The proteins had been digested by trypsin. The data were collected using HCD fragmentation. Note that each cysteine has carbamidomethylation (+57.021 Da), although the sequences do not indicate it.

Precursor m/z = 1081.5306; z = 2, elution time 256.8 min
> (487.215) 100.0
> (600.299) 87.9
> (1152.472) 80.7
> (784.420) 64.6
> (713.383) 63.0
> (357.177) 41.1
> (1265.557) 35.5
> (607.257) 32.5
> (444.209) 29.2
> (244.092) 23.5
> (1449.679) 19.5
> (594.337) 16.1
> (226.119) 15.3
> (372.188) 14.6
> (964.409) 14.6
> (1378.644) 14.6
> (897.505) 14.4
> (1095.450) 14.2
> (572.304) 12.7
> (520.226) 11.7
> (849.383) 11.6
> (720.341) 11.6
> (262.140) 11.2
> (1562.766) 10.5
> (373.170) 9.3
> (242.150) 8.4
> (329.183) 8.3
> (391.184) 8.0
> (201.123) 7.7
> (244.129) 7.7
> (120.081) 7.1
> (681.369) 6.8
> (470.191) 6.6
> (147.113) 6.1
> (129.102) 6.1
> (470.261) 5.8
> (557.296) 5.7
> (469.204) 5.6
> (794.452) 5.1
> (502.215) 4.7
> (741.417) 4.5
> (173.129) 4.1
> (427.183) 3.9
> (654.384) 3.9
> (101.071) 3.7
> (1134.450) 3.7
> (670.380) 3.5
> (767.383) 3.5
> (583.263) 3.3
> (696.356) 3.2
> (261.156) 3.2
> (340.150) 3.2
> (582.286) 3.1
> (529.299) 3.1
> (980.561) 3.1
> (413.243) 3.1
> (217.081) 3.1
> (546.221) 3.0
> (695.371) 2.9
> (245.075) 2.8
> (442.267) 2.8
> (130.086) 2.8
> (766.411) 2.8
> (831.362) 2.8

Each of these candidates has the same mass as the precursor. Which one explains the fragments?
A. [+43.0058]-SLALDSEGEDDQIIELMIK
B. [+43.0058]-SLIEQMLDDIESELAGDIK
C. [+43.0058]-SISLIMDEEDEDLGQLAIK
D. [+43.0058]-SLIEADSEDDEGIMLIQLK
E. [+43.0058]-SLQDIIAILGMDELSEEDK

[+43.0058]-SLQDIIAILGMDELSEEDK, labeled E. Series b and y, matched ions: 2 for A, 2 for B, 2 for C, 3 for D and 21 for E.

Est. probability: 0.99
Marked peaks: immonium Q 101.071, y(1)-H2O 129.102, y(1)-NH3 130.086, y(1) 147.113, internal-LS-CO 173.129, internal-LS 201.123, internal-SE 217.081, b(2)-H2O 226.119, internal-LQ 242.150, internal-QD 244.092, b(2) 244.129, internal-DE 245.075, y(2) 262.140, internal-LQD 357.177, b(3) 372.188, y(3)-H2O 373.170, y(3) 391.184, internal-DIIA 413.243, b(4)-H2O 469.204, b(4)-NH3 470.191, internal-LQDI 470.261, b(4) 487.215, y(4)-H2O 502.215, y(4) 520.226, a(5) 572.304, b(5)-H2O 582.286, b(5) 600.299, y(5) 607.257, b(6)-H2O 695.371, b(6)-NH3 696.356, b(6) 713.383, y(6) 720.341, b(7)-H2O 766.411, b(7) 784.420, y(7) 849.383, b(8) 897.505, y(8) 964.409, y(9) 1095.450, y(10) 1152.472, y(11) 1265.557, y(12) 1378.644, y(13) 1449.679, y(14) 1562.766